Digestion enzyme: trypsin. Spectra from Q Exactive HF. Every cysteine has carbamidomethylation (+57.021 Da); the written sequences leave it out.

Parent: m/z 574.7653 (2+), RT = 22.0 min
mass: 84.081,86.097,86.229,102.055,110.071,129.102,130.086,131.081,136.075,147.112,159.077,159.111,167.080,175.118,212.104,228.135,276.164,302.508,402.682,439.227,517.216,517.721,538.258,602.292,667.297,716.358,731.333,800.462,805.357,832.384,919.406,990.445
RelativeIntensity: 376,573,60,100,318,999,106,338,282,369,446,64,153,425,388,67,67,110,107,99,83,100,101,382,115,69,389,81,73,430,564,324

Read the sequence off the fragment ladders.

The precursor appears at m/z 574.7653 with charge 2+; its neutral mass is 1147.516 Da.

For the y series, read from the C-terminus and start from water plus a proton (19.018):
y1 175.118: +156.100 = R
y2 276.164: +101.046 = T
y3 439.227: +163.063 = Y
y4 602.292: +163.065 = Y
y5 731.333: +129.041 = E
y6 832.384: +101.051 = T
y7 919.406: +87.022 = S
y8 990.445: +71.039 = A
How far from the last y ion to MH+? 158.08 = a gap that could be A + S, or G + T

Partial sequence: <gap 158.08>ASTEYYTR.

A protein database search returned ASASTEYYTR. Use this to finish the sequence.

AS weighs 158.069, for the gap of 158.08.
Peptide mass: 1147.515 Da (calculated).

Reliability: very strong, 99%
Fragment annotation:
102.055 E immonium
131.081 a2
136.075 Y immonium
159.077 b2
175.118 y1
212.104 b3-18
276.164 y2
439.227 y3
602.292 y4
731.333 y5
832.384 y6
919.406 y7
990.445 y8